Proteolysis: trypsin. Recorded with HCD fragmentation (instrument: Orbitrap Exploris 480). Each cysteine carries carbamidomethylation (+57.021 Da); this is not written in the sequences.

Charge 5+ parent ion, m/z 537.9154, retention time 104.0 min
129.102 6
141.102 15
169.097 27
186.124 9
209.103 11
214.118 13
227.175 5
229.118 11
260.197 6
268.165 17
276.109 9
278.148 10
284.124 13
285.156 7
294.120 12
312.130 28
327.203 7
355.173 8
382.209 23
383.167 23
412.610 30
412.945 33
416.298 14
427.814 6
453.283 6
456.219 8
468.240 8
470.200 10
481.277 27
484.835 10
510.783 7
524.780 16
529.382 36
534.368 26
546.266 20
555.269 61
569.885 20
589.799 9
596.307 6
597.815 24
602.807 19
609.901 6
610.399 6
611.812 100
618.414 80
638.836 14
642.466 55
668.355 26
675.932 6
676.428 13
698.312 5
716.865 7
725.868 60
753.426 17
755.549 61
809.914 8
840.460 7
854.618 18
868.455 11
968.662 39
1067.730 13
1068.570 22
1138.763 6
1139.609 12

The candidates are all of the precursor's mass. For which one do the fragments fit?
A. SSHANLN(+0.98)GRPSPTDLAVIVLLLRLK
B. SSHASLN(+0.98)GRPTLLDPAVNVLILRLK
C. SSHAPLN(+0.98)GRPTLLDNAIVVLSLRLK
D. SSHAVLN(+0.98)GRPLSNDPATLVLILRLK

Answer: B, SSHASLN(+0.98)GRPTLLDPAVNVLILRLK. b and y ions matched: 9 for A, 26 for B, 5 for C and 11 for D.

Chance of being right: 98%
Identified fragments: 129.102 -> y1-H2O | 141.102 -> PA-CO internal | 169.097 -> PA internal | 186.124 -> VN-CO internal | 209.103 -> HA internal | 214.118 -> VN internal | 227.175 -> LL internal | 229.118 -> LN(+0.98) internal | 260.197 -> y2 | 268.165 -> PAV internal | 284.124 -> DPA internal | 285.156 -> AVN internal | 294.120 -> b3-H2O | 312.130 -> b3 | 327.203 -> NVL internal | 355.173 -> a4 | 382.209 -> PAVN internal | 383.167 -> b4 | 412.610 -> y11^3 | 412.945 -> y11^3 iso1 | 416.298 -> y3 | 427.814 -> y7^2 | 456.219 -> b9^2 | 470.200 -> b5 | 481.277 -> PAVNV internal | 484.835 -> y8^2 | 529.382 -> y4 | 534.368 -> y9^2 | 546.266 -> b11-H2O^2 | 555.269 -> b11^2 | 569.885 -> y10^2 | 602.807 -> b12-H2O^2 | 609.901 -> y11-NH3^2 | 610.399 -> y11-NH3^2 iso1 | 611.812 -> b12^2 | 618.414 -> y11^2 | 642.466 -> y5 | 668.355 -> b13^2 | 675.932 -> y12^2 | 698.312 -> b7 | 716.865 -> b14-H2O^2 | 725.868 -> b14^2 | 755.549 -> y6 | 809.914 -> b16^2 | 854.618 -> y7 | 968.662 -> y8 | 1067.730 -> y9 | 1138.763 -> y10